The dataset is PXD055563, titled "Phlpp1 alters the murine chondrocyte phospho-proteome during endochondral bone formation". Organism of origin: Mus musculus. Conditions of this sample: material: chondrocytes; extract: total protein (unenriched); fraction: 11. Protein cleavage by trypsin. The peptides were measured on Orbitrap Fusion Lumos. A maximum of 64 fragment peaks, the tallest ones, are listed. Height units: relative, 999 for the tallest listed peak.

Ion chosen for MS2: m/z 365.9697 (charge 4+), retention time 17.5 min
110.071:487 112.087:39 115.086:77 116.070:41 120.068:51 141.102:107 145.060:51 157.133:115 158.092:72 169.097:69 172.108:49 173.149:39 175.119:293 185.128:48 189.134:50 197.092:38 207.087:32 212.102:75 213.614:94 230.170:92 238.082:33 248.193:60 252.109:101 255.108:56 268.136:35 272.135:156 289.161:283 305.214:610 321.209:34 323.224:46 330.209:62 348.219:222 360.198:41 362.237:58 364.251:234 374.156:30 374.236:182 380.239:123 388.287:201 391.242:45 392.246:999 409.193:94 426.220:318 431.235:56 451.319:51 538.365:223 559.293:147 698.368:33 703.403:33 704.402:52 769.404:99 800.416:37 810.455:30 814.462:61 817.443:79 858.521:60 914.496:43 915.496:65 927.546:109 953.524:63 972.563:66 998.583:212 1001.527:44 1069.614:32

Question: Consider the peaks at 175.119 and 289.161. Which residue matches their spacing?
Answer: The spacing of 114.042 matches asparagine (N), whose residue mass is 114.043.

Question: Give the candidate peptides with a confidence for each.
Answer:
1) (+304.21)-SPNK(+304.21)HNR - confident, 99%

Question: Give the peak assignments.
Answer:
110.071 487 Imm-H
112.087 39 Imm-R-NH3
115.086 77 ?
116.070 41 ?
120.068 51 ?
141.102 107 ?
145.060 51 ?
157.133 115 ?
158.092 72 y1-NH3
169.097 69 ?
172.108 49 ?
173.149 39 ?
175.119 293 y1
185.128 48 ?
189.134 50 ?
197.092 38 ?
207.087 32 ?
212.102 75 int. PN
213.614 94 y3^2
230.170 92 ?
238.082 33 ?
248.193 60 ?
252.109 101 int. HN
255.108 56 ?
268.136 35 ?
272.135 156 y2-NH3
289.161 283 y2
305.214 610 tag ion
321.209 34 ?
323.224 46 ?
330.209 62 ?
348.219 222 ?
360.198 41 ?
362.237 58 ?
364.251 234 a1
374.156 30 ?
374.236 182 ?
380.239 123 ?
388.287 201 ?
391.242 45 ?
392.246 999 b1
409.193 94 y3-NH3
426.220 318 y3
431.235 56 ?
451.319 51 ?
538.365 223 ?
559.293 147 ?
698.368 33 ?
703.403 33 ?
704.402 52 ?
769.404 99 ?
800.416 37 ?
810.455 30 ?
814.462 61 ?
817.443 79 ?
858.521 60 y4
914.496 43 ?
915.496 65 ?
927.546 109 ?
953.524 63 ?
972.563 66 y5
998.583 212 ?
1001.527 44 ?
1069.614 32 y6

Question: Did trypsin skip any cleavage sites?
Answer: Uncut after K4; total 1.

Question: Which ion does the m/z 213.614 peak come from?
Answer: The ion y3^2 gives the peak at m/z 213.614; it corresponds to the last 3 residues (HNR), charge 2+.